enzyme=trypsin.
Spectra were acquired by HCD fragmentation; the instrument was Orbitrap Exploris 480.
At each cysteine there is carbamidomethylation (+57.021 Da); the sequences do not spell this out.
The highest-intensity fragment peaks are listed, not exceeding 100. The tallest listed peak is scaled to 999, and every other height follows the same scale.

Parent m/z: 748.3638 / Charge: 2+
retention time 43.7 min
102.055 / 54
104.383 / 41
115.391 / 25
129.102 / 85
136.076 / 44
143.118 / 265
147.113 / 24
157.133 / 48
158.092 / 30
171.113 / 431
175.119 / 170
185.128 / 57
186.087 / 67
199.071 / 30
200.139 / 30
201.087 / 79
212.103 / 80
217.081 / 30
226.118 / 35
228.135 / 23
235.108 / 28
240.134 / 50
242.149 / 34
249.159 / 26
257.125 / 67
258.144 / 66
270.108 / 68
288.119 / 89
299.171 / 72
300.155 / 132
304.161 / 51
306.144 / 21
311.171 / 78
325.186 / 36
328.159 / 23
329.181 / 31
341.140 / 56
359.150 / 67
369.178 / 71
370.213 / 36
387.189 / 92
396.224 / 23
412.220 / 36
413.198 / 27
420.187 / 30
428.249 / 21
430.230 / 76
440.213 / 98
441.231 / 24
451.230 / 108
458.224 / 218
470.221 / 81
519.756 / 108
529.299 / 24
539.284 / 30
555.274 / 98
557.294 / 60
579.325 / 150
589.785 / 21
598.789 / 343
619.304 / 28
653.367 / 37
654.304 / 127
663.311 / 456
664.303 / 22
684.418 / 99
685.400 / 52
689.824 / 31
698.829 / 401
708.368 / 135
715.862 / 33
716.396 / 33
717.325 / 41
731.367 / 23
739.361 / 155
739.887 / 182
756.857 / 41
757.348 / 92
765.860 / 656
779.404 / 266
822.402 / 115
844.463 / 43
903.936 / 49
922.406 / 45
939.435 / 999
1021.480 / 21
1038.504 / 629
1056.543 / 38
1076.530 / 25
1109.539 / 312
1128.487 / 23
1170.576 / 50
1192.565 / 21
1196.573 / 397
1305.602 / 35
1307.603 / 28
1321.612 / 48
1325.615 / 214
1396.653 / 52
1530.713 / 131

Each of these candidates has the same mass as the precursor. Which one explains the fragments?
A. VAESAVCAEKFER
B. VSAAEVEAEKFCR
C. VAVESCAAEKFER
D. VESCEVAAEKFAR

It is A, VAESAVCAEKFER.

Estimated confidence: confident
Fragment ions:
m/z 939.435: y7
m/z 1038.504: y8
m/z 663.311: y11^2+
m/z 171.113: b2
m/z 698.829: y12^2+
m/z 1196.573: y10
m/z 598.789: y10^2+
m/z 1109.539: y9
m/z 779.404: y6
m/z 143.118: a2
m/z 458.224: b5
m/z 1325.615: y11
m/z 175.119: y1
m/z 739.361: parent-H2O^2+
m/z 579.325: y4
m/z 708.368: y5
m/z 300.155: b3
m/z 654.304: y11-H2O^2+
m/z 519.756: y8^2+
m/z 451.230: y3
m/z 440.213: b5-H2O
m/z 555.274: y9^2+
m/z 387.189: b4
m/z 288.119: int. AES
m/z 470.221: y7^2+
m/z 201.087: int. AE
m/z 311.171: int. AEK-H2O
m/z 430.230: a5
m/z 369.178: b4-H2O
m/z 270.108: int. AES-H2O
m/z 258.144: int. EK
m/z 557.294: b6
m/z 102.055: imm. E
m/z 1396.653: y12
m/z 304.161: y2
m/z 240.134: int. EK-H2O
m/z 1321.612: b12
m/z 922.406: y7-NH3
m/z 717.325: b7
m/z 329.181: int. AEK
m/z 689.824: y12-H2O^2+
m/z 158.092: y1-NH3
m/z 217.081: int. ES
m/z 199.071: int. ES-H2O
m/z 539.284: b6-H2O
m/z 1307.603: y11-H2O
m/z 529.299: a6
m/z 1021.480: y8-NH3
m/z 589.785: y10-H2O^2+
m/z 1192.565: b11